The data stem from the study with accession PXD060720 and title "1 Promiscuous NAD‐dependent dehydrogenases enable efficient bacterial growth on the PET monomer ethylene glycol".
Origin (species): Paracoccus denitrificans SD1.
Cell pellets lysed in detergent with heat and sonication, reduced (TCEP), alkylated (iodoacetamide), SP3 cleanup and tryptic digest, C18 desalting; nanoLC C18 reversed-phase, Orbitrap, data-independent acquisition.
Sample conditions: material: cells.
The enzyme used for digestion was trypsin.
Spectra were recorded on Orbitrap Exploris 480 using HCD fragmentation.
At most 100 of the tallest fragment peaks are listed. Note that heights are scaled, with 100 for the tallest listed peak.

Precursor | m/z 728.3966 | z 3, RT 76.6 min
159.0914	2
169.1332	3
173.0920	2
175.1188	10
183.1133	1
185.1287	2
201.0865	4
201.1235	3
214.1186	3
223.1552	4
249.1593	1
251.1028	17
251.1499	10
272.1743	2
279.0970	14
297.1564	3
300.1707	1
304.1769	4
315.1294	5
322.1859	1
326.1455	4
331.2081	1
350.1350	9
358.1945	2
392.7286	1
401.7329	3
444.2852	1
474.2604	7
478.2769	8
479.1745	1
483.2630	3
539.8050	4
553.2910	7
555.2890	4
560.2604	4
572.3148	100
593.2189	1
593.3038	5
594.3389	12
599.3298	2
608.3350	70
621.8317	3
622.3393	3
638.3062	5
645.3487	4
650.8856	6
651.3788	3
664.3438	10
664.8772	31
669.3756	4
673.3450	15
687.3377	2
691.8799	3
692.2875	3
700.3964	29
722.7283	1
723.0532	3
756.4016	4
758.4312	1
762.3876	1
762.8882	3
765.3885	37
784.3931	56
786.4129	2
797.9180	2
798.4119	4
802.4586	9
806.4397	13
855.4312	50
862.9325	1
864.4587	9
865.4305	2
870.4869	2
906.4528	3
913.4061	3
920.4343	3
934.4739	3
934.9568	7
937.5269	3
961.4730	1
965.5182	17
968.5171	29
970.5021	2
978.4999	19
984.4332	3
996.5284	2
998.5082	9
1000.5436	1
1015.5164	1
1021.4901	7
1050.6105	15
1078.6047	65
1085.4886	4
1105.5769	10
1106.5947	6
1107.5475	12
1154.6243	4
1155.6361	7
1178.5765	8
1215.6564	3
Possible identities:
  RGQVLFTYLHLAPDPAQTR, 99%
Molecular formula: C99H155N29O27
Calculated monoisotopic mass: 2182.1647 Da
Precursor mass error: +1.5 ppm
Bond coverage: 9 of 18
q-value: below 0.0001
Protein match: Alanine dehydrogenase (Pden_1729, A1B2T2)
Protein positions: 87-105
Order not shown by the fragments: R1-T7, P15-T18
Peak labels:
y1+ 175.1188
y5+ 572.3148
y6+ 687.3377
y7+ 784.3931
y8+ 855.4312
y9+ 968.5171
y10+ 1105.5769
y10++ 553.2910
b7+ 802.4586
b7++ 401.7329
b8+ 965.5182
b8++ 483.2630
b9+ 1078.6047
b9++ 539.8050
b10+ 1215.6564
b10++ 608.3350
b11++ 664.8772
b12++ 700.3964
b14++ 806.4397
y5-NH3+ 555.2890
b7-H2O++ 392.7286
b8-H2O++ 474.2604
b10-H2O++ 599.3298
b12-NH3++ 691.8799
b14-NH3++ 797.9180
b18-NH3++ 996.5284
a8+ 937.5269
a9+ 1050.6105
LA internal 185.1287
LH-CO internal 223.1552
LH internal 251.1499
PAQ internal 297.1564
HLA internal 322.1859
Probable second peptide in the scan: DYAENVTADFGVR (2+, m/z 728.84): b2+ 279.0970, y3+ 331.2081, b3+ 350.1350, y4+ 478.2769, b4+ 479.1745, b5+ 593.2189, y5+ 593.3038, y6+ 664.3438, b6+ 692.2875, y7+ 765.3885, y8+ 864.4587, y9+ 978.4999, y10+ 1107.5475, y11+ 1178.5765